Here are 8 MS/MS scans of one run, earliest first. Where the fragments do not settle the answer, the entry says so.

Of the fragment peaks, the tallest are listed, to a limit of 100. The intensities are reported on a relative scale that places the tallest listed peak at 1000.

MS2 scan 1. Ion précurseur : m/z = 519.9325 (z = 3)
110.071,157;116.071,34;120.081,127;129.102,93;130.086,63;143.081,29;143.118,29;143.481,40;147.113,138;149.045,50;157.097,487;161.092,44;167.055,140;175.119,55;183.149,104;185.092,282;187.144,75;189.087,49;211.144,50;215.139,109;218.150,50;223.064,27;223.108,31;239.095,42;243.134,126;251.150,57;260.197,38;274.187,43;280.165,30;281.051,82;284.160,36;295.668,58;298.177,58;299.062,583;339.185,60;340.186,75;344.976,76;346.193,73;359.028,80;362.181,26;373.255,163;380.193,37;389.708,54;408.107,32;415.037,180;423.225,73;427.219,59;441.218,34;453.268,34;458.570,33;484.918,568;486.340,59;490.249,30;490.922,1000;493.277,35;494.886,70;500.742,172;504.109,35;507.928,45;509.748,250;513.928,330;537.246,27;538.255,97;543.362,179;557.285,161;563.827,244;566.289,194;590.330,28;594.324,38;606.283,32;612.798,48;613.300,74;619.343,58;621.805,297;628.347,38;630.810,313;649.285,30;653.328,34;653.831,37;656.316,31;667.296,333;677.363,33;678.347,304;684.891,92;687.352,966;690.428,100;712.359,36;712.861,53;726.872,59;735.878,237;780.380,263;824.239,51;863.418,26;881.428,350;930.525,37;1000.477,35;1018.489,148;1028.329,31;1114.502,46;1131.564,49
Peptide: SPLEIHTIEDM(diox)IK, probability 90%
Precursor mass error: +0.0 ppm; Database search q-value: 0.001; Organism: Caenorhabditis elegans; Measured neutral mass: 1556.776 Da; Order not fixed by the main ion series: none
Explained peaks: 110.071 (Imm-H); 129.102 (y1-H2O); 130.086 (y1-NH3); 147.113 (y1); 157.097 (a2); 183.149 (internal PL-CO); 185.092 (b2); 187.144 (internal TI-CO); 211.144 (internal PL); 215.139 (internal TI); 243.134 (internal LE); 251.150 (internal IH); 260.197 (y2); 280.165 (b3-H2O); 298.177 (b3); 339.185 (b6++); 340.186 (internal PLE); 362.181 (internal EIH-H2O); 380.193 (internal EIH); 389.708 (b7++); 408.107 (internal EDM(diox)); 423.225 (y3); 427.219 (b4); 441.218 (y7++); 453.268 (internal PLEI); 458.570 (y11+++); 490.922 (y12+++); 493.277 (internal LEIH); 500.742 (y8-H2O++); 509.748 (y8++); 513.928 (precursor-H2O+++); 538.255 (y4); 557.285 (y9-H2O++); 566.289 (y9++); 590.330 (internal PLEIH); 621.805 (y10-H2O++); 630.810 (y10++); 649.285 (y5-H2O); 667.296 (y5); 677.363 (b6); 678.347 (y11-H2O++); 687.352 (y11++); 726.872 (y12-H2O++); 735.878 (y12++); 780.380 (y6); 863.418 (y7-H2O); 881.428 (y7); 1000.477 (y8-H2O); 1018.489 (y8); 1131.564 (y9)

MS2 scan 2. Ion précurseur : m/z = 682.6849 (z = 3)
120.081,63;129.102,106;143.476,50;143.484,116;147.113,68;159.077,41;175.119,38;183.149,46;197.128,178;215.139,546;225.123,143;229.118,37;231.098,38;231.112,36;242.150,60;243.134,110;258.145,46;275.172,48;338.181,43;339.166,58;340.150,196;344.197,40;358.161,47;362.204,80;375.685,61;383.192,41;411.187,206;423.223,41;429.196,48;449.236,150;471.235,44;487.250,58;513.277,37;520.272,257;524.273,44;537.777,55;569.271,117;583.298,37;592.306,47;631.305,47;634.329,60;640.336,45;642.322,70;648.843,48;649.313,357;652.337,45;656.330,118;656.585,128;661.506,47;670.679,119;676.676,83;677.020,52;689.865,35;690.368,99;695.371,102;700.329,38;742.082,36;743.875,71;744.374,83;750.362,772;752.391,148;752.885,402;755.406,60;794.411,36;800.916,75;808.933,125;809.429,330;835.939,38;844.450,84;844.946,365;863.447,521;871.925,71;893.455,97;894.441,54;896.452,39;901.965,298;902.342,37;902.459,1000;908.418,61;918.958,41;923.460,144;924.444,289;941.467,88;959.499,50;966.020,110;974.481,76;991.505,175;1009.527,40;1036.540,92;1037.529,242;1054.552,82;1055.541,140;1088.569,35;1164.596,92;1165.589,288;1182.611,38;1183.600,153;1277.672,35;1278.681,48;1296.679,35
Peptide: ELDALN(deam)RELQLTEASSQK, probability 30%; else ELDALNRELQ(deam)LTEASSQK, probability 30%; else none of these, probability 40%
Same sequence; the site is what is uncertain.
Measured neutral mass: 2045.033 Da
Explained peaks, taking the likeliest candidate: 129.102 (y1-H2O); 147.113 (y1); 159.077 (internal AS); 215.139 (a2); 225.123 (y4++); 229.118 (internal LD); 231.098 (internal TE); 242.150 (internal LQ); 243.134 (b2); 258.145 (y2-NH3); 275.172 (y2); 340.150 (b3-H2O); 344.197 (y3-H2O); 358.161 (b3); 362.204 (y3); 375.685 (y7++); 411.187 (b4-H2O); 423.223 (y8-H2O++); 429.196 (b4); 449.236 (y4); 487.250 (y9-H2O++); 520.272 (y5); 524.273 (b5-H2O); 583.298 (b10-H2O++); 592.306 (b10++); 631.305 (y6-H2O); 640.336 (b11-NH3++); 648.843 (b11++); 649.313 (y6); 676.676 (precursor-H2O+++); 690.368 (b12-H2O++); 695.371 (y12++); 743.875 (y13-H2O++); 744.374 (y13-NH3++); 750.362 (y7); 752.885 (y13++); 800.916 (y14-NH3++); 809.429 (y14++); 835.939 (y15-H2O++); 844.946 (y15++); 863.447 (y8); 893.455 (y16-H2O++); 902.459 (y16++); 924.444 (b8-H2O); 941.467 (b17-H2O++); 974.481 (y9-NH3); 991.505 (y9); 1037.529 (b9-H2O); 1055.541 (b9); 1165.589 (b10-H2O); 1183.600 (b10); 1278.681 (b11-H2O); 1296.679 (b11)

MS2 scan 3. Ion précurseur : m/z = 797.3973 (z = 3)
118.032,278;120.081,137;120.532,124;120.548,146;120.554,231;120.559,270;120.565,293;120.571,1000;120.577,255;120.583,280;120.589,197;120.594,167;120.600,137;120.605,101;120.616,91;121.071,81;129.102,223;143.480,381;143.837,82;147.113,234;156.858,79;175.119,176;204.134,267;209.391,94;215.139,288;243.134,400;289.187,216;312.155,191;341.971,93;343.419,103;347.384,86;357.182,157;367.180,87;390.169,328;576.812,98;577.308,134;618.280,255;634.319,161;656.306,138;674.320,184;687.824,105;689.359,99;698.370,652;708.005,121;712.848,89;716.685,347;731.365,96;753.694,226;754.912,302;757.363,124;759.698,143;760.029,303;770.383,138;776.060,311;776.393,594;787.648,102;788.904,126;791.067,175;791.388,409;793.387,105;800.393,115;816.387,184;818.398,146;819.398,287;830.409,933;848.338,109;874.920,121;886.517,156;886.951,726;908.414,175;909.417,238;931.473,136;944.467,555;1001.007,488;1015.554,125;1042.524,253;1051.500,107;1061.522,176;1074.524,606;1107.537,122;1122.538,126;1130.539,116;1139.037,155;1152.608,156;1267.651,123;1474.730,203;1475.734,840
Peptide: IEM(ox)LDLC(triox)LKDHEVNIRDAAK, probability 90%
Precursor mass error: +3.5 ppm; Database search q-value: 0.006; Organism: Caenorhabditis elegans; Measured neutral mass: 2389.170 Da; Order not fixed by the main ion series: V13-D17
Explained peaks: 129.102 (y1-H2O); 147.113 (y1); 215.139 (a2); 243.134 (b2); 289.187 (y3); 390.169 (b3); 576.812 (y10++); 618.280 (b5); 634.319 (y11++); 689.359 (y12-H2O++); 698.370 (y12++); 716.685 (y18+++); 731.365 (b6); 754.912 (y13++); 759.698 (y19+++); 760.029 (y19+++ iso1); 776.060 (precursor-CH4SO+++); 776.393 (precursor-CH4SO+++ iso1); 791.388 (precursor-H2O+++); 830.409 (y14++); 886.517 (y8); 886.951 (y15++); 944.467 (y16++); 1001.007 (y17++); 1015.554 (y9); 1042.524 (y18-CH4SO++); 1051.500 (b17++); 1074.524 (y18++); 1122.538 (b19++); 1130.539 (y19-NH3++); 1139.037 (y19++); 1152.608 (y10)

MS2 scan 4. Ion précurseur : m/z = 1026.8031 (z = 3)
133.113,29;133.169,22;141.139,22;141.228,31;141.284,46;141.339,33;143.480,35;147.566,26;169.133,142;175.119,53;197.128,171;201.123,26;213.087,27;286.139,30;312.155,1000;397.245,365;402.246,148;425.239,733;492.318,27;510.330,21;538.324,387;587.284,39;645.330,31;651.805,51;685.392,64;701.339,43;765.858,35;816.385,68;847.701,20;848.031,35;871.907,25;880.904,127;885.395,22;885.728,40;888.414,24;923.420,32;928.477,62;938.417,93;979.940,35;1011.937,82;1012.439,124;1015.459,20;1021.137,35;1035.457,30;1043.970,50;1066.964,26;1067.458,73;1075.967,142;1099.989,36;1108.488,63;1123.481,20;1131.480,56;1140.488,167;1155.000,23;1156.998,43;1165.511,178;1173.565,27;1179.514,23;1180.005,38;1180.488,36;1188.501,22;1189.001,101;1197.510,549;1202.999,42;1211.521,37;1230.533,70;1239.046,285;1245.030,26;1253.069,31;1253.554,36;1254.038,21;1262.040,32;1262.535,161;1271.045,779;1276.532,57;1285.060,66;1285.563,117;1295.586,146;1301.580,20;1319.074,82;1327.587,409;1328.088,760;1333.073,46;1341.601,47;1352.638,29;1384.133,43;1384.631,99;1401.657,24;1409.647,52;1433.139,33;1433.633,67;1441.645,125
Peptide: (+26)-VADILFNEQM(ox)DETEVEERNEQDVQR, probability 90%
Precursor mass error: -0.3 ppm; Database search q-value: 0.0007; Organism: Caenorhabditis elegans; Measured neutral mass: 3077.387 Da; Order not fixed by the main ion series: V1-A2, E17-R18, N19-E20, Q21-D22, V23-Q24
Explained peaks: 169.133 (a2); 175.119 (y1); 197.128 (b2); 312.155 (b3); 397.245 (a4); 402.246 (y3); 425.239 (b4); 510.330 (a5); 538.324 (b5); 587.284 (y9++); 645.330 (y5); 651.805 (y10++); 685.392 (b6); 701.339 (y11++); 765.858 (y12++); 816.385 (y13++); 871.907 (y14-H2O++); 880.904 (y14++); 888.414 (y7); 928.477 (b8); 938.417 (y15++); 979.940 (y16-CH4SO++); 1011.937 (y16++); 1012.439 (y16++ iso1); 1021.137 (precursor-NH3+++); 1043.970 (y17-CH4SO++); 1066.964 (y17-H2O++); 1067.458 (y17-NH3++); 1075.967 (y17++); 1108.488 (y18-CH4SO++); 1131.480 (y18-H2O++); 1140.488 (y18++); 1165.511 (y19-CH4SO++); 1173.565 (y9); 1188.501 (y19-H2O++); 1189.001 (y19-NH3++); 1197.510 (y19++); 1239.046 (y20-CH4SO++); 1262.040 (y20-H2O++); 1262.535 (y20-NH3++); 1271.045 (y20++); 1295.586 (y21-CH4SO++); 1301.580 (b11-NH3); 1319.074 (y21-NH3++); 1327.587 (y21++); 1328.088 (y21++ iso1); 1384.133 (y22++); 1384.631 (y22++ iso1); 1409.647 (y23-CH4SO++); 1433.139 (y23-NH3++); 1433.633 (y23-NH3++ iso1); 1441.645 (y23++)

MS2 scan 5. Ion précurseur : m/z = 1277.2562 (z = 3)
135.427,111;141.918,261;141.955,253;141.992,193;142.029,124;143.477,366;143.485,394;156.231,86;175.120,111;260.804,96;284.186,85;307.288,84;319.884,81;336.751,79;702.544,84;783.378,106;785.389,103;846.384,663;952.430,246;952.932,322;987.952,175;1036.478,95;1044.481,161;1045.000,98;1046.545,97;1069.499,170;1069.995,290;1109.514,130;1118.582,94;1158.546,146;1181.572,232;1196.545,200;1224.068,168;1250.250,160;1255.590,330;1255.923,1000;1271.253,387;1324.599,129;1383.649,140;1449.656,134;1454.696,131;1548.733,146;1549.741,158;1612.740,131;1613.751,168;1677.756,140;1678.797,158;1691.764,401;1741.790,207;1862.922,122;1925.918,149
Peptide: IEDQDEFWKRTQDPDAIEGTASDANNVFSNLM(ox)R as its M+1 isotope, probability 90%
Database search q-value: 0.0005; Organism: Caenorhabditis elegans; Measured neutral mass: 3828.747 Da (M+1 peak); Order not fixed by the main ion series: I1-D13, P14-D15, G19-T20, S22-D23, A24-V27, F28-M32
Explained peaks: 175.120 (y1); 783.378 (y6); 846.384 (b13++); 952.430 (b15++); 952.932 (b15++ iso1); 987.952 (b16++); 1044.481 (b17++); 1046.545 (y9-CH4SO); 1069.499 (y20++); 1069.995 (y20++ iso1); 1181.572 (y10); 1255.590 (precursor-CH4SO+++); 1255.923 (precursor-CH4SO+++ iso1); 1271.253 (precursor-NH3+++); 1324.599 (b23++); 1383.649 (y12); 1454.696 (y13); 1612.740 (y15); 1613.751 (y15 iso1); 1691.764 (b13); 1741.790 (y16); 1925.918 (y18)

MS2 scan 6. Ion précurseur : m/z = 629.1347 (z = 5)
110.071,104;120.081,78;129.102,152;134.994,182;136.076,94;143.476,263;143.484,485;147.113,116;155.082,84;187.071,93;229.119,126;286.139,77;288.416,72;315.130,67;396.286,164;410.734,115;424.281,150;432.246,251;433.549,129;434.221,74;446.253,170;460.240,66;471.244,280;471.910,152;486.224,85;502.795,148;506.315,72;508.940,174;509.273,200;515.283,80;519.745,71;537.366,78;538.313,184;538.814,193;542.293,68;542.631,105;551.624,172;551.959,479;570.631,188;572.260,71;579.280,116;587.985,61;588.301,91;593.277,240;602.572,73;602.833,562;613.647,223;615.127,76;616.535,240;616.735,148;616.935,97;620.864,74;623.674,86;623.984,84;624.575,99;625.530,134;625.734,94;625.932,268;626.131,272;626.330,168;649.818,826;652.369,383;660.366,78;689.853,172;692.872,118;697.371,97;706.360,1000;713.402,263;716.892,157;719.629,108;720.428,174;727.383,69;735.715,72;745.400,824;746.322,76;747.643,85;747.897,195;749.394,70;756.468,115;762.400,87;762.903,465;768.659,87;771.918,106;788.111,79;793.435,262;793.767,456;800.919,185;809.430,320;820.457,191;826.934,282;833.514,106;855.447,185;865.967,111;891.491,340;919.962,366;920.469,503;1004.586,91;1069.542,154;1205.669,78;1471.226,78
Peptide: (ac)-AGIDMTHNRFLILQGEVEAIALM(ox)KPTSK, probability 55%; else none of these, probability 45%
Measured neutral mass: 3140.637 Da
Explained peaks: 110.071 (Imm-H); 120.081 (Imm-F); 129.102 (y1-H2O); 147.113 (y1); 187.071 (internal GE); 229.119 (internal ID); 286.139 (internal GID); 315.130 (internal QGE); 410.734 (y7++); 432.246 (y4); 433.549 (b11+++); 446.253 (y8++); 471.244 (b12+++); 502.795 (y9++); 506.315 (y10-CH4SO++); 508.940 (b13+++); 509.273 (b13+++ iso1); 519.745 (b9++); 538.313 (y10++); 538.814 (y10++ iso1); 551.624 (b14+++); 570.631 (b15+++); 593.277 (b10++); 602.833 (y11++); 613.647 (b16+++); 625.530 (precursor-H2O^5); 625.734 (precursor-NH3^5); 625.932 (precursor-NH3^5 iso1); 626.131 (precursor-NH3^5 iso2); 626.330 (precursor-NH3^5 iso3); 649.818 (b11++); 652.369 (y12++); 706.360 (b12++); 713.402 (y14-CH4SO++); 716.892 (y13++); 745.400 (y14++); 762.903 (b13++); 800.919 (y15-NH3++); 809.430 (y15++); 820.457 (y7); 826.934 (b14++); 855.447 (b15++); 865.967 (y16++); 891.491 (y8); 919.962 (b16++); 920.469 (b16++ iso1); 1004.586 (y9); 1069.542 (b19++)

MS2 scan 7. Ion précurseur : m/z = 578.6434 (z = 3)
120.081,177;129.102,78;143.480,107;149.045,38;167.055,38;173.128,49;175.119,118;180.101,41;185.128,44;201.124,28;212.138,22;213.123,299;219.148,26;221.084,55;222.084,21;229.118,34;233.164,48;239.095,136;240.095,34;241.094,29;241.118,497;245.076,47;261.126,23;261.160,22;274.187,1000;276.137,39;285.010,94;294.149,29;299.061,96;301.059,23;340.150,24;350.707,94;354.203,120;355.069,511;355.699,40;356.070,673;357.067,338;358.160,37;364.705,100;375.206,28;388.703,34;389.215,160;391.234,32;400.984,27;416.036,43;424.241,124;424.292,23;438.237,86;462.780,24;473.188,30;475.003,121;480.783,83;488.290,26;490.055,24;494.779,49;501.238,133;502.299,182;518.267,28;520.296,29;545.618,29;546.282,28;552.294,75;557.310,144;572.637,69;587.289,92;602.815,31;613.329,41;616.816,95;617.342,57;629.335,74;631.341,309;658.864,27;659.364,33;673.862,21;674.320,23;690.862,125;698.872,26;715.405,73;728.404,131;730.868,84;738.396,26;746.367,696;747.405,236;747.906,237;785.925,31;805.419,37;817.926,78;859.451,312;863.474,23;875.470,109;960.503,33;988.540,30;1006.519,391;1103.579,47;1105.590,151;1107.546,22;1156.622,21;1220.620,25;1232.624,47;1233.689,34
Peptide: (+26)-VDLM(ox)KVFLDEIDVR, probability 45%; else none of these, probability 55%
Measured neutral mass: 1732.908 Da
Explained peaks: 120.081 (Imm-F); 175.119 (y1); 201.124 (internal DL-CO); 213.123 (a2); 229.118 (internal DL); 233.164 (internal FL-CO); 241.118 (b2); 245.076 (internal DE); 261.126 (internal LM(ox)); 261.160 (internal FL); 274.187 (y2); 276.137 (internal M(ox)K); 340.150 (internal LDE-H2O); 354.203 (b3); 355.699 (b6-H2O++); 358.160 (internal LDE); 364.705 (b6++); 375.206 (internal M(ox)KV); 389.215 (y3); 438.237 (b7++); 473.188 (internal DEID); 488.290 (internal LM(ox)KV); 494.779 (b8++); 501.238 (b4); 502.299 (y4); 552.294 (b9++); 557.310 (precursor-CH4SO+++); 572.637 (precursor-H2O+++); 613.329 (y5-H2O); 616.816 (b10++); 617.342 (y10++); 629.335 (b5); 631.341 (y5); 658.864 (y11-CH4SO++); 659.364 (y11-CH4SO++ iso1); 690.862 (y11++); 715.405 (y12-CH4SO++); 728.404 (b6); 730.868 (b12++); 738.396 (y12-H2O++); 746.367 (y6); 747.405 (y12++); 747.906 (y12++ iso1); 859.451 (y7); 875.470 (b7); 1006.519 (y8); 1103.579 (b9); 1105.590 (y9); 1232.624 (b10); 1233.689 (y10)

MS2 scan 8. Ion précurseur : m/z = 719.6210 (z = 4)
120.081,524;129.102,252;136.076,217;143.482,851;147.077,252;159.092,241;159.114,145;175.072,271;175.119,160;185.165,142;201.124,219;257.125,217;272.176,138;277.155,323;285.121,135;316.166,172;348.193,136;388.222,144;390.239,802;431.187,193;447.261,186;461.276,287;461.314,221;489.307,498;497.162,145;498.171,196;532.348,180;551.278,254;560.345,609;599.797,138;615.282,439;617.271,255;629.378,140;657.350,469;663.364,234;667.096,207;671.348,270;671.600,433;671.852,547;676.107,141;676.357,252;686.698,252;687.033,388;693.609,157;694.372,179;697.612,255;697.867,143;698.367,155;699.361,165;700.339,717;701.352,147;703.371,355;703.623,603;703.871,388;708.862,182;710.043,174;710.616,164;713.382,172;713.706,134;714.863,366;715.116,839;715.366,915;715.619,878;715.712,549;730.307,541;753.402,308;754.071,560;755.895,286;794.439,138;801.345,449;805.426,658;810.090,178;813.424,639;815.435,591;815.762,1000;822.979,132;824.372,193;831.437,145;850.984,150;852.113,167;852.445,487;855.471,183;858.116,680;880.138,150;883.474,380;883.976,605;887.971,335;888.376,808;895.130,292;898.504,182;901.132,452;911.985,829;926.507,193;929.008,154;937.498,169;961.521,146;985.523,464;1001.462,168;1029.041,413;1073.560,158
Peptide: SSQQWISHYFRILKVLSADYGM(ox)TK as its M+1 isotope, probability 99%
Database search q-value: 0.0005; Organism: Caenorhabditis elegans; Measured neutral mass: 2874.455 Da (M+1 peak); Order not fixed by the main ion series: I6-S7, H8-I12, L13-K14, Y20-K24
Explained peaks: 120.081 (Imm-F); 129.102 (y1-H2O); 136.076 (Imm-Y); 147.077 (a2); 159.092 (Imm-W); 175.072 (b2); 285.121 (b3-H2O); 388.222 (y4-CH4SO); 431.187 (b4); 551.278 (y5-CH4SO); 615.282 (y5); 617.271 (b5); 671.348 (y12++); 671.852 (y12++ iso1); 686.698 (y17+++); 687.033 (y17+++ iso1); 697.612 (y23++++); 697.867 (y23++++ iso1); 703.371 (precursor-CH4SO++++); 703.623 (precursor-CH4SO++++ iso1); 703.871 (precursor-CH4SO++++ iso2); 714.863 (precursor-H2O++++); 715.116 (precursor-NH3++++); 715.366 (precursor-NH3++++ iso1); 715.619 (precursor-NH3++++ iso2); 730.307 (y6); 753.402 (y19+++); 754.071 (b19+++); 801.345 (y7); 815.435 (y20+++); 815.762 (y20+++ iso1); 824.372 (y8-CH4SO); 858.116 (y21+++); 887.971 (b14++); 888.376 (y8); 929.008 (b15-NH3++); 937.498 (b15++); 985.523 (b16-NH3++); 1001.462 (y9); 1029.041 (b17-NH3++)

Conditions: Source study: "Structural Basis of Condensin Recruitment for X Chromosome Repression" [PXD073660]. The sample was prepared from Caenorhabditis elegans. The sample: treatment: BS3 cross-linking; dose: 0.5 mM BS3; extract: in-gel trypsin digest of cross-linked bands. Cleaved with trypsin. For these measurements the instrument was Orbitrap Ascend.